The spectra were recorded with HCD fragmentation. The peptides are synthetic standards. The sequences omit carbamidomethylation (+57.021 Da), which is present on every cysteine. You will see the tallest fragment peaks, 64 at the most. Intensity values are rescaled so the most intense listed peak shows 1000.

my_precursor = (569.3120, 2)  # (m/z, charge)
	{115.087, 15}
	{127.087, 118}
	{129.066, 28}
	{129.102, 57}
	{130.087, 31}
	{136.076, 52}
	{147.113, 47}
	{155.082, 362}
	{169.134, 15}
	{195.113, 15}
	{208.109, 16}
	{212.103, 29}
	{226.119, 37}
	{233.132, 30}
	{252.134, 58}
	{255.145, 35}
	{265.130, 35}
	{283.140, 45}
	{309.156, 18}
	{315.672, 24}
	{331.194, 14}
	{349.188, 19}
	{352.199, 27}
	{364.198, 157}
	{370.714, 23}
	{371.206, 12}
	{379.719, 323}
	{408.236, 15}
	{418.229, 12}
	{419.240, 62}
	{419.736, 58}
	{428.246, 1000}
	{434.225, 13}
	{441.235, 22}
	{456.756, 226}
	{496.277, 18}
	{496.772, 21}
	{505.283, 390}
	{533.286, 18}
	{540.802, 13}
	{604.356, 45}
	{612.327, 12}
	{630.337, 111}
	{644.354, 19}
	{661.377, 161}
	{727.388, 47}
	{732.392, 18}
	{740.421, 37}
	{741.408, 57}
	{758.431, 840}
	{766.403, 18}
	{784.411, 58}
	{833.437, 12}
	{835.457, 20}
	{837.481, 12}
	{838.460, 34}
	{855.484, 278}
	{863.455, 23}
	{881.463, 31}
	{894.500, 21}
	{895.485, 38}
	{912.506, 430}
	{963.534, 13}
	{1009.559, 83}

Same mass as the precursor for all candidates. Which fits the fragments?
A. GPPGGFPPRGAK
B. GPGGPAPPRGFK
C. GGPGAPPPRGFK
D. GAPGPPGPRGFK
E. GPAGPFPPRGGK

The peptide is GAPGPPGPRGFK (D). Looking at matched b and y ions, we get 6 for A, 5 for B, 4 for C, 16 for D and 11 for E.

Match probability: 99%
Fragment matches: 147.113 y1+ +K | 604.356 y5+ | 661.377 y6+ +G | 331.194 y6++ | 758.431 y7+ +P | 379.719 y7++ | 855.484 y8+ +P | 428.246 y8++ | 912.506 y9+ +G | 456.756 y9++ | 1009.559 y10+ +P | 505.283 y10++ | 540.802 y11++ +A | 129.066 b2+ +GA | 226.119 b3+ +P | 283.140 b4+ +G | 129.102 y1-H2O+ | 130.087 y1-NH3+ | 644.354 y6-NH3+ | 741.408 y7-NH3+ | 371.206 y7-NH3++ | 838.460 y8-NH3+ | 419.736 y8-NH3++ | 895.485 y9-NH3+ | 496.772 y10-NH3++ | 208.109 b3-H2O+ | 265.130 b4-H2O+ | 255.145 a4+ | 127.087 internal-PG-CO | 155.082 internal-PG | 195.113 internal-PP | 252.134 internal-PGP | 309.156 internal-GPPG | 349.188 internal-PGPP | 408.236 internal-PGPR | 612.327 internal-PGPRGF